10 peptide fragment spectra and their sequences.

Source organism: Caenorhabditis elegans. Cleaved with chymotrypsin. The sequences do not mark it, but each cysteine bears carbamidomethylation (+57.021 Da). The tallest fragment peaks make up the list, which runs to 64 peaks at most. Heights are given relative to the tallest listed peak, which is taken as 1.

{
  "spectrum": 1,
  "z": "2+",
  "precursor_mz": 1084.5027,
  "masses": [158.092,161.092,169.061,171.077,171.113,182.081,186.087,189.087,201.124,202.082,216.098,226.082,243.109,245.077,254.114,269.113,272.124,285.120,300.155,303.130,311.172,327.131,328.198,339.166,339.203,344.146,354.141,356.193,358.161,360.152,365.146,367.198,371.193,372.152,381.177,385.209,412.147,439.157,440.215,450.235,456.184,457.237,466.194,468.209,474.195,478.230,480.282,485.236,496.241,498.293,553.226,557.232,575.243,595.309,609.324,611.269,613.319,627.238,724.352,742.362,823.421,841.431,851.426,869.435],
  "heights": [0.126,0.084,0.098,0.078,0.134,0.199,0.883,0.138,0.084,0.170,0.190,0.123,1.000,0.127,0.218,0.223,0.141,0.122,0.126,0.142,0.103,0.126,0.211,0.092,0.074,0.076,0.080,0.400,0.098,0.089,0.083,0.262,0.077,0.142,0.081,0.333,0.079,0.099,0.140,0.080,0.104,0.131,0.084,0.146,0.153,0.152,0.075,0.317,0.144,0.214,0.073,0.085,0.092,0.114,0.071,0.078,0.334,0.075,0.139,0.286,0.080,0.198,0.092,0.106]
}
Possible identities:
  NAGLEPSSIIDEVTGNSNTSY: high
PTMs: none | Chemical formula: C90H142N24O38 | Theoretical neutral mass: 2166.9917 Da | Precursor error: -0.4 ppm | Intensity explained: 59%
Marked peaks: a2 at 158.092, b2-NH3 at 169.061, y1 at 182.081, b2 at 186.087, b3-NH3 at 226.082, b3 at 243.109, int. PSS-H2O at 254.114, y2 at 269.113, int. PSS at 272.124, int. SNT-H2O at 285.120, int. GLE at 300.155, int. SNT at 303.130, a4 at 328.198, b4-NH3 at 339.166, int. DEV at 344.146, b4 at 356.193, int. IDE at 358.161, int. TGNS at 360.152, int. AGLE at 371.193, int. PSSI at 385.209, y4-H2O at 466.194, b5-NH3 at 468.209, b5 at 485.236, int. PSSII at 498.293, y5-H2O at 553.226, int. PSSIID at 613.319, b9-H2O at 851.426, b9 at 869.435

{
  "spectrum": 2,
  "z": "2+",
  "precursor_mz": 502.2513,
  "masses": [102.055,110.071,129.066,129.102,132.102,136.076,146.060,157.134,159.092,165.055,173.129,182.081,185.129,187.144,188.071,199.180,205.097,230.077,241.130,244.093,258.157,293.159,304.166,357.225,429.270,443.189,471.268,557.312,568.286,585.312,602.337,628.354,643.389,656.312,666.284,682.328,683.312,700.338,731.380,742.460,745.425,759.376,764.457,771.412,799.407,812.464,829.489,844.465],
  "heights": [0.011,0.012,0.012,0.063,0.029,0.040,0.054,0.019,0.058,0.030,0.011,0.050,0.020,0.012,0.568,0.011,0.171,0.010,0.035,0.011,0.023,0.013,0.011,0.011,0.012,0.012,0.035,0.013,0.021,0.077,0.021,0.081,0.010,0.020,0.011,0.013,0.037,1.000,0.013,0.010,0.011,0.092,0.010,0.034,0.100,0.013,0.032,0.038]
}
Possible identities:
  TRVNNDVW: very high
PTMs: none | Chemical formula: C43H66N14O14 | Theoretical neutral mass: 1002.4883 Da | Precursor error: -0.2 ppm | Intensity explained: 56%
Marked peaks: imm W at 159.092, y1 at 205.097, int. ND at 230.077, b2-NH3 at 241.130, b2 at 258.157, b5^2+ at 293.159, y2 at 304.166, b3 at 357.225, int. VNND at 443.189, b4 at 471.268, a5 at 557.312, b5-NH3 at 568.286, b5 at 585.312, b6-H2O at 682.328, b6-NH3 at 683.312, b6 at 700.338, a7 at 771.412, b7 at 799.407

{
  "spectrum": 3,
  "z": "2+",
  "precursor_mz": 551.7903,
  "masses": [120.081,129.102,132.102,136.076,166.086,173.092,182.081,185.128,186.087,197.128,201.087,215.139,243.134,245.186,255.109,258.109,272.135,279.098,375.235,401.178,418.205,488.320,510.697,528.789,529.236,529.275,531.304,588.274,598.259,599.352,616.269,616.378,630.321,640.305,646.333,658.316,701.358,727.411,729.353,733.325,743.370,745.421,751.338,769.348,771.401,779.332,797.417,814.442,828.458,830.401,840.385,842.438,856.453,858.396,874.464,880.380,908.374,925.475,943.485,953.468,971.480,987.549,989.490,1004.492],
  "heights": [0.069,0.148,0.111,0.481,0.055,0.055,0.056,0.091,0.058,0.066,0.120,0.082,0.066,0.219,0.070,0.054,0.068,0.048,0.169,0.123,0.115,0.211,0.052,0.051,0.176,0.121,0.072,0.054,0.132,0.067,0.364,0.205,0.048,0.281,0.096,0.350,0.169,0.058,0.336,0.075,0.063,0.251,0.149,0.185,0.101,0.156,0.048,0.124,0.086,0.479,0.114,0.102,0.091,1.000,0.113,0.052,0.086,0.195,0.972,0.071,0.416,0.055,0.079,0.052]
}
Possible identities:
  DREKEAELL: very high
PTMs: none | Chemical formula: C46H79N13O18 | Theoretical neutral mass: 1101.5666 Da | Precursor error: -0.5 ppm | Intensity explained: 49%
Marked peaks: y1 at 132.102, y2 at 245.186, b2-NH3 at 255.109, b2 at 272.135, b3 at 401.178, b4 at 529.275, a5 at 630.321, b5-H2O at 640.305, b5 at 658.316, a6 at 701.358, b6 at 729.353, a7 at 830.401, b7-H2O at 840.385, b7 at 858.396, a8 at 943.485, b8-H2O at 953.468, b8 at 971.480, y8 at 987.549

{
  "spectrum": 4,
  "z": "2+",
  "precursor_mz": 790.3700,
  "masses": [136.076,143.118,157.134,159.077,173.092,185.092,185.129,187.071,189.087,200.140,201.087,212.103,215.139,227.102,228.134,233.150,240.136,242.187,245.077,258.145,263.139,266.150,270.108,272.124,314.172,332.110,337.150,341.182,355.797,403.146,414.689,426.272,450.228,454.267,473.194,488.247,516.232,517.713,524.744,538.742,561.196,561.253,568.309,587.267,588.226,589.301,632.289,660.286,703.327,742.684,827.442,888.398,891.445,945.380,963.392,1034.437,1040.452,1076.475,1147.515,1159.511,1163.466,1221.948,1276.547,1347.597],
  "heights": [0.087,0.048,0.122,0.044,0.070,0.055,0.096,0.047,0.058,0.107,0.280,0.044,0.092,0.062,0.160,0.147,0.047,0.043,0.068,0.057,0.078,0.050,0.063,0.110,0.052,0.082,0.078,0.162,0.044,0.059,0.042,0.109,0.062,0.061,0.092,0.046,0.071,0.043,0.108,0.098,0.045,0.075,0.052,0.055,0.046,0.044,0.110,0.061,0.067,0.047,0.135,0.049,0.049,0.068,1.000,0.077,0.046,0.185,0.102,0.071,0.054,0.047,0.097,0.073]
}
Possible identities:
  TSKEDASEDLAEAIT: very high
PTMs: none | Chemical formula: C64H106N16O30 | Theoretical neutral mass: 1578.7261 Da | Precursor error: -0.4 ppm | Intensity explained: 42%
Marked peaks: b2 at 189.087, y2-H2O at 215.139, y2 at 233.150, int. AEA at 272.124, int. LAE at 314.172, int. SED at 332.110, int. EDAS at 403.146, b9-H2O^2+ at 473.194, b10^2+ at 538.742, b5 at 561.253, b6 at 632.289, b9-H2O at 945.380, b9 at 963.392, b10 at 1076.475, b11 at 1147.515, b12 at 1276.547, b13 at 1347.597

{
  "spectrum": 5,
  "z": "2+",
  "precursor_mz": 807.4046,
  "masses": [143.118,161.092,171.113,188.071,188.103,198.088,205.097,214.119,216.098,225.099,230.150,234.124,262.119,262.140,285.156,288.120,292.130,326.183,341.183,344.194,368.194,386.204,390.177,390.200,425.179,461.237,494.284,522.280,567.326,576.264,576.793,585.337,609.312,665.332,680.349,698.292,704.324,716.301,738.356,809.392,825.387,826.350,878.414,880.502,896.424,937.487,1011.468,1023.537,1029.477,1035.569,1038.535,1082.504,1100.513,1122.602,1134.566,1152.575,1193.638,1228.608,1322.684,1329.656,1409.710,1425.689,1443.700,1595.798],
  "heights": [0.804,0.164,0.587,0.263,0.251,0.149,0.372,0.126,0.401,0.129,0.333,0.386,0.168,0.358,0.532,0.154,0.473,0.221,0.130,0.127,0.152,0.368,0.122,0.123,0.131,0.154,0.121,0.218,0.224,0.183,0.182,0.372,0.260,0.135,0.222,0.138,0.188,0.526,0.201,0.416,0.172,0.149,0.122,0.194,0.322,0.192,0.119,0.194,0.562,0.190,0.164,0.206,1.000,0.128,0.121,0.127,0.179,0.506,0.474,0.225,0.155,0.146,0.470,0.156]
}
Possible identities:
  AVNTKAGKQHSAESW: very high
PTMs: none | Chemical formula: C69H108N22O23 | Theoretical neutral mass: 1612.7958 Da | Precursor error: -0.7 ppm | Intensity explained: 68%
Marked peaks: a2 at 143.118, b2 at 171.113, int. NT-CO at 188.103, int. NT-H2O at 198.088, y1 at 205.097, int. VN at 214.119, int. NT at 216.098, int. HS at 225.099, int. TK at 230.150, b3 at 285.156, int. SAE at 288.120, y2 at 292.130, int. NTK-H2O at 326.183, int. NTK at 344.194, b4-H2O at 368.194, b4 at 386.204, int. HSAE at 425.179, b6-H2O at 567.326, b6 at 585.337, y12^2+ at 665.332, y6-H2O at 698.292, y6 at 716.301, y7-H2O at 826.350, b9-H2O at 880.502, y9-H2O at 1011.468, y9 at 1029.477, b10 at 1035.569, y10-H2O at 1082.504, y10 at 1100.513, b11 at 1122.602, b12 at 1193.638, y11 at 1228.608, b13 at 1322.684, y12 at 1329.656, b14 at 1409.710, y13-H2O at 1425.689, y13 at 1443.700

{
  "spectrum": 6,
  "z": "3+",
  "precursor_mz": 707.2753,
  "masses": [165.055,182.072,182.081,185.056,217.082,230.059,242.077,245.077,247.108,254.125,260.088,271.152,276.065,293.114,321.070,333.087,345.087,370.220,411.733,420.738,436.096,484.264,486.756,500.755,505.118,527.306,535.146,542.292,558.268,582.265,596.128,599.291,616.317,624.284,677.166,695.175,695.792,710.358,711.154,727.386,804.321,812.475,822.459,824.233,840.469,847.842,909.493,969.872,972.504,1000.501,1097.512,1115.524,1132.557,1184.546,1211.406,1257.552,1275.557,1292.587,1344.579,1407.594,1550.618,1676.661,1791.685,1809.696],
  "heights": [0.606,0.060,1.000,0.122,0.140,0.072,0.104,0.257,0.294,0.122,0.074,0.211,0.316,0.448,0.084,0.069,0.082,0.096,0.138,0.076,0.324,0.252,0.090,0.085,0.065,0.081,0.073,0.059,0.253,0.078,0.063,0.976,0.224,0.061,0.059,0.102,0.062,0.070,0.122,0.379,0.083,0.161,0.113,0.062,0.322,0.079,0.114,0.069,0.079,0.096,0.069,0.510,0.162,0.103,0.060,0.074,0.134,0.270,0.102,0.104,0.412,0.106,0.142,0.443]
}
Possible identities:
  NRVNDKLCDCCDGSDEY: very high
PTMs: only the fixed ones | Chemical formula: C81H126N26O35S3 | Theoretical neutral mass: 2118.8041 Da | Precursor error: -0.0 ppm | Intensity explained: 73%
Marked peaks: y1 at 182.081, int. DE-CO at 217.082, int. DGS-H2O at 242.077, int. DE at 245.077, b2-NH3 at 254.125, int. DGS at 260.088, b2 at 271.152, int. CD at 276.065, y2-H2O at 293.114, int. CC at 321.070, int. CDG at 333.087, b3 at 370.220, b7-H2O^2+ at 411.733, b7^2+ at 420.738, int. CDC at 436.096, b4 at 484.264, b8^2+ at 500.755, b9^2+ at 558.268, b5-NH3 at 582.265, int. CDCC at 596.128, b5 at 599.291, b6-NH3 at 710.358, b6 at 727.386, b13^2+ at 804.321, a7 at 812.475, b7-H2O at 822.459, b7 at 840.469, b14^2+ at 847.842, b16^2+ at 969.872, a8 at 972.504, b8 at 1000.501, b9-H2O at 1097.512, b9 at 1115.524, b10-H2O at 1257.552, b10 at 1275.557, b12 at 1550.618, b14-H2O at 1676.661, b15-H2O at 1791.685, b15 at 1809.696

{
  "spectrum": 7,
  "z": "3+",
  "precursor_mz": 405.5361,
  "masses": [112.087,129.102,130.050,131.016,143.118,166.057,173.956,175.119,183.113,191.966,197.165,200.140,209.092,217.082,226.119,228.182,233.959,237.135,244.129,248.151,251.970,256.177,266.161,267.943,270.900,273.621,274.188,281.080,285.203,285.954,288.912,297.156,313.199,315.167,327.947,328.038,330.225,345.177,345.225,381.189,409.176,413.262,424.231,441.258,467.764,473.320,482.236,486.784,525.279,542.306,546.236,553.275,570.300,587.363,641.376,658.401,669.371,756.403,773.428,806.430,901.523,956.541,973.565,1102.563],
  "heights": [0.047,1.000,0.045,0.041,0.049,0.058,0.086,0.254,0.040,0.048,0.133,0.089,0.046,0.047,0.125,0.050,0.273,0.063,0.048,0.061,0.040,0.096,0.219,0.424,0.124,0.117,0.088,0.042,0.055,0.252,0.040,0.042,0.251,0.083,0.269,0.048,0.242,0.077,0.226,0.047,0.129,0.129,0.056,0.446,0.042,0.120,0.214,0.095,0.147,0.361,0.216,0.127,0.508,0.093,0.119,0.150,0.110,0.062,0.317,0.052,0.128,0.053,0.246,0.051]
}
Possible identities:
  RVGQEVHKDM[Oxidation]: very high
PTMs: oxidation on M10 | Chemical formula: C49H83N17O17S | Theoretical neutral mass: 1213.5874 Da | Precursor error: -0.7 ppm | Intensity explained: 37%
Marked peaks: imm R-NH3 at 112.087, y2-CH4SO at 217.082, a2 at 228.182, b2 at 256.177, y4^2+ at 273.621, y2 at 281.080, a3 at 285.203, b3 at 313.199, y3-CH4SO at 345.177, int. HKD at 381.189, y3 at 409.176, a4 at 413.262, b4-NH3 at 424.231, b4 at 441.258, b8^2+ at 467.764, y4-CH4SO at 482.236, b9^2+ at 525.279, a5 at 542.306, y4 at 546.236, b5-NH3 at 553.275, b5 at 570.300, a6 at 641.376, b6 at 669.371, b7 at 806.430

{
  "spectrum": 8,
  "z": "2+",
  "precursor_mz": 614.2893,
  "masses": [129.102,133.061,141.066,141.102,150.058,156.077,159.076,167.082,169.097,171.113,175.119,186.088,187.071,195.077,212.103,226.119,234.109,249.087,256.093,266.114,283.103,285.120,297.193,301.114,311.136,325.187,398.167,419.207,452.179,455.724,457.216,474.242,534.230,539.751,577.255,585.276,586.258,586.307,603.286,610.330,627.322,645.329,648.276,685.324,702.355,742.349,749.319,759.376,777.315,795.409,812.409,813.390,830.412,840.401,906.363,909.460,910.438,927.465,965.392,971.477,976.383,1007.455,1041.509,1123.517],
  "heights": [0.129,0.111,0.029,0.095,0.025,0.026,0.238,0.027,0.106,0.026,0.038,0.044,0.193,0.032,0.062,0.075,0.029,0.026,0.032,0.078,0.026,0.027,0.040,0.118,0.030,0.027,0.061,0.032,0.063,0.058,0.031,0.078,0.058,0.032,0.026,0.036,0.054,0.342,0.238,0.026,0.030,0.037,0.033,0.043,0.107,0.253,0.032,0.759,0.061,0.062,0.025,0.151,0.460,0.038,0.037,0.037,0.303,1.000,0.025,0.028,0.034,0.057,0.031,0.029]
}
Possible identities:
  DANPAGVERGQN: very high
PTMs: none | Chemical formula: C48H78N18O20 | Theoretical neutral mass: 1226.5640 Da | Precursor error: +0.1 ppm | Intensity explained: 76%
Marked peaks: y1 at 133.061, int. PA-CO at 141.102, a2 at 159.076, int. PA at 169.097, int. AN at 186.088, b2 at 187.071, int. NP at 212.103, int. PAG at 226.119, b3-H2O at 283.103, b3 at 301.114, int. PAGV at 325.187, b4 at 398.167, b5-NH3 at 452.179, b9^2+ at 455.724, y4-NH3 at 457.216, y4 at 474.242, b11-NH3^2+ at 539.751, y5-H2O at 585.276, y5-NH3 at 586.258, y5 at 603.286, int. PAGVER at 610.330, y6-NH3 at 685.324, y6 at 702.355, y7-NH3 at 742.349, y7 at 759.376, y8-H2O at 812.409, y8-NH3 at 813.390, y8 at 830.412, y9-H2O at 909.460, b9 at 910.438, y9 at 927.465, y10 at 1041.509

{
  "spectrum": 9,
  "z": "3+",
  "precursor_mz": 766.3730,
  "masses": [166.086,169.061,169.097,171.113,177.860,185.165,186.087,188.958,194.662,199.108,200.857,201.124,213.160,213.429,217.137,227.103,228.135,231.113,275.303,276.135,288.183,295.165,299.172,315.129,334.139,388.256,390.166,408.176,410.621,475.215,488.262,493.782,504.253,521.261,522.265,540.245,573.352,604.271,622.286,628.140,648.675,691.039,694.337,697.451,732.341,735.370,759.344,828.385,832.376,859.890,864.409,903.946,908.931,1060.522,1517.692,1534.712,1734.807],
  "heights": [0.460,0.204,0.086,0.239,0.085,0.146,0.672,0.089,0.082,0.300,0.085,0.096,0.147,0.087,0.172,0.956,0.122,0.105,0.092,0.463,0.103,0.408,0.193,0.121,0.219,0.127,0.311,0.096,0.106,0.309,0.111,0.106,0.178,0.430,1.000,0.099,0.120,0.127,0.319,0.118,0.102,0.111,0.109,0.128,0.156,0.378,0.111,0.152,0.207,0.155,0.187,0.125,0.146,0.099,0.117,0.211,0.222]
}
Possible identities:
  SGSKDFIENNKENAEAVIGQF: high
PTMs: none | Chemical formula: C99H153N27O36 | Theoretical neutral mass: 2296.0972 Da | Precursor error: +0.0 ppm | Intensity explained: 32%
Marked peaks: y1 at 166.086, y2-H2O at 276.135, int. IGQ at 299.172, int. ENA at 315.129, y3-NH3 at 334.139, b5 at 475.215, b6-H2O at 604.271, b6 at 622.286, b13^2+ at 732.341, b7 at 735.370, b14-NH3^2+ at 759.344, b15^2+ at 832.376, b8 at 864.409, b14-NH3 at 1517.692, b14 at 1534.712, b16 at 1734.807

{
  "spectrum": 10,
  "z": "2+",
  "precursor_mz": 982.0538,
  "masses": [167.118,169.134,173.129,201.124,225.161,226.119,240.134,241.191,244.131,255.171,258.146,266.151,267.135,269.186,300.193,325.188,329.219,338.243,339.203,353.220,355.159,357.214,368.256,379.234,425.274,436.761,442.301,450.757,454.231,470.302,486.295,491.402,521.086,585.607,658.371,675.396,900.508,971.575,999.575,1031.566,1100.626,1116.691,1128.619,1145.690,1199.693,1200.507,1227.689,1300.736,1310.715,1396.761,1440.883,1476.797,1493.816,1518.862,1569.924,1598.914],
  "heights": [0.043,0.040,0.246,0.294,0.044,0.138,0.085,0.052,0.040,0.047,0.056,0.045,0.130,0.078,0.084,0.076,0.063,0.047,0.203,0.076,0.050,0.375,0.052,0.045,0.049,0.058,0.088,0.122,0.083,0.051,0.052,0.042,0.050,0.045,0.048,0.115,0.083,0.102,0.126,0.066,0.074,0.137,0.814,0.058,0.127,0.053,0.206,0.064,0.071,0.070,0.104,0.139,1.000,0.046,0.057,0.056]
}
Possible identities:
  SLVGIPPAPRGVPQVEVTF: high
PTMs: none | Chemical formula: C91H147N23O25 | Theoretical neutral mass: 1962.0938 Da | Precursor error: -0.4 ppm | Intensity explained: 48%
Marked peaks: a2 at 173.129, b2 at 201.124, int. PQ at 226.119, int. PPA at 266.151, y2 at 267.135, b3 at 300.193, int. VPQ at 325.188, a4 at 329.219, b4-H2O at 339.203, b4 at 357.214, int. IPPA at 379.234, a5 at 442.301, int. PQVE at 454.231, b5 at 470.302, b10-NH3 at 971.575, y13 at 1396.761, y14-NH3 at 1476.797, y14 at 1493.816